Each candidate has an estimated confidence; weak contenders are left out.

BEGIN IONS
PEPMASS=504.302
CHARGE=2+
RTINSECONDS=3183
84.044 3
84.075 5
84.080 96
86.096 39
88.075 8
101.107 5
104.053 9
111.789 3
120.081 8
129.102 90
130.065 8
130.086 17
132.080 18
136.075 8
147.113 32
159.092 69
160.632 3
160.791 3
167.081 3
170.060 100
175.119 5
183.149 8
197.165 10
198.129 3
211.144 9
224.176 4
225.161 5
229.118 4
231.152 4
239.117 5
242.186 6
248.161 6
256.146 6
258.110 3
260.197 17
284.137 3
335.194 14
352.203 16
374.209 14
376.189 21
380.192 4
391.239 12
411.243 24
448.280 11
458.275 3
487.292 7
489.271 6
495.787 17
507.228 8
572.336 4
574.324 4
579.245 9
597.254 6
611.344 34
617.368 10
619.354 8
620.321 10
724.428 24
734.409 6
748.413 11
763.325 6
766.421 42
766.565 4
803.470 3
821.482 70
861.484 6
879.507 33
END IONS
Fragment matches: 147.113 = y1; 260.197 = y2; 391.239 = y3; 619.354 = y5; 766.421 = y6; 879.507 = y7; 242.186 = b2; 617.368 = b5; 748.413 = b6; 861.484 = b7; 129.102 = y1-H2O; 130.086 = y1-NH3; 374.209 = y3-NH3; 487.292 = y4-NH3; 224.176 = b2-H2O; 225.161 = b2-NH3; 101.107 = a1; 495.787 = precursor-NH3^2+; 376.189 = int. LFD; 489.271 = int. LFDI; 507.228 = int. FDIM; 84.080 = immonium K-NH3; 86.096 = immonium L/I; 104.053 = immonium M; 120.081 = immonium F
Shortlist: {"KLFDIMLK": 0.99}
Mods: none | Intensity explained: 49% | Bond coverage: 6 of 7 | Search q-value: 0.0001 | Measured neutral mass: 1006.589 Da | Order not fixed by the main ion series: D4-I5
Probable second peptide in the scan: WPLYLSTK, 2+, precursor 504.28. Ions: 248.161 = y2; 335.194 = y3; 448.280 = y4; 611.344 = y5; 724.428 = y6; 821.482 = y7

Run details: The biological source of the sample is Arabidopsis thaliana. Sample conditions: material: seedlings; time: 1 week old; genotype: wild type; treatment: GFP-Trap pull-down; extract: GFP-Trap immunoprecipitate, on-bead digest. The proteins underwent trypsin digestion. Acquisition: HCD on Orbitrap Eclipse.